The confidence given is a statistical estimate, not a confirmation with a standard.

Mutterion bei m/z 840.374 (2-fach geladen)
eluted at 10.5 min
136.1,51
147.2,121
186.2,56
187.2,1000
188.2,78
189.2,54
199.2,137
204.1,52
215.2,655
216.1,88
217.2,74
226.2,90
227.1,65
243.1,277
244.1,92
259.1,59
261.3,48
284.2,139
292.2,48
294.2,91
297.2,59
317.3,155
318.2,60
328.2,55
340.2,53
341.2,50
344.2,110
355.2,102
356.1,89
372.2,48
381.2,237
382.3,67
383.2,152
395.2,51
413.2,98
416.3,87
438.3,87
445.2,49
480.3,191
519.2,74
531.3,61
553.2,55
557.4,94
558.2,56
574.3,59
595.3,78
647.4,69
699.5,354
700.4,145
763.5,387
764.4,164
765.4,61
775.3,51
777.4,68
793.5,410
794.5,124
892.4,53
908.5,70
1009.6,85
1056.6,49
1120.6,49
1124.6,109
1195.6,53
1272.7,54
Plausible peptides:
#1 TLESENNEPADVSM(ox)K (confidence 99%)
Matched intensity: 41%
Cleavages seen: 10 of 14
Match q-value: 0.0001
Residues whose order the peaks leave open: T1-L2, S4-E5, P9-A10
Peak assignments:
ion	m/z
y1	147.2
a2	187.2
b2	215.2
y2	294.2
b3	344.2
y3	381.2
b4-H2O	413.2
y4	480.3
y5	595.3
y7	763.5
y7 13C	764.4
y8	892.4
y10	1120.6

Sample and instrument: The sample is from Apis mellifera. Sample conditions: material: hemocytes; extract: cell-surface tryptic shaving peptides. Protein cleavage by trypsin. The mass spectrometer used was Orbitrap Exploris 240, with HCD as the fragmentation method. Fragment masses are of low resolution, good to about 0.5 m/z.